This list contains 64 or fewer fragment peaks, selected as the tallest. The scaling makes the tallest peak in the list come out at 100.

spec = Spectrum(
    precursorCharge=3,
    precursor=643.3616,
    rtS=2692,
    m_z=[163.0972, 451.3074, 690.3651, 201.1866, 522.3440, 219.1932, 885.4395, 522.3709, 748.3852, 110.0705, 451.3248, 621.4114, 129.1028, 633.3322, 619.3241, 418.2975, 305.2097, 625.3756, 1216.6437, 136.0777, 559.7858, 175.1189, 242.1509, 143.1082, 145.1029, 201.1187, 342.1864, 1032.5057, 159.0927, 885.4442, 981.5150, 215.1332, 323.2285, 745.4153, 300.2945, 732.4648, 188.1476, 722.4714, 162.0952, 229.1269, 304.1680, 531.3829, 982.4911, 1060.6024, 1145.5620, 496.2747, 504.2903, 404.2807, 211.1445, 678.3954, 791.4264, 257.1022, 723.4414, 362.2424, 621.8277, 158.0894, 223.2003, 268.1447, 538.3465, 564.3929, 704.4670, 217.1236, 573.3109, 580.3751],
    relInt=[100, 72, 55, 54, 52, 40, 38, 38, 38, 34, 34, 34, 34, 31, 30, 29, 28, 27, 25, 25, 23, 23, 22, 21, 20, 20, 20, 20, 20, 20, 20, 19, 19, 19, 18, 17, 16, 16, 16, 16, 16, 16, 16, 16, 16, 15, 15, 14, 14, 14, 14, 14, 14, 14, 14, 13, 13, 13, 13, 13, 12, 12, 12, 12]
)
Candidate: [iTRAQ8plex]-LIEAVDNMLSSK[iTRAQ8plex]
Probability: 85%
Modifications: an iTRAQ 8-plex tag on the N-terminus and an iTRAQ 8-plex tag on K12 | Calculated mass: 1927.0910 Da | Precursor mass error: -14.5 ppm | Organism: Felis catus | Residues the ladder does not order: E3-L9
Marked peaks: 418.2975 b_1; 451.3248 y_1; 531.3829 b_2; 538.3465 y_2; 625.3756 y_3; 690.3651 y_10-18^2

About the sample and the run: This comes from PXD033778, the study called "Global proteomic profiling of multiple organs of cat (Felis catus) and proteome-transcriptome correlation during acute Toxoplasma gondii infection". Origin (species): Felis catus. Experimental condition: time: 7 days post-infection. Proteins were subjected to digestion with trypsin. Acquisition instrument: TripleTOF 5600.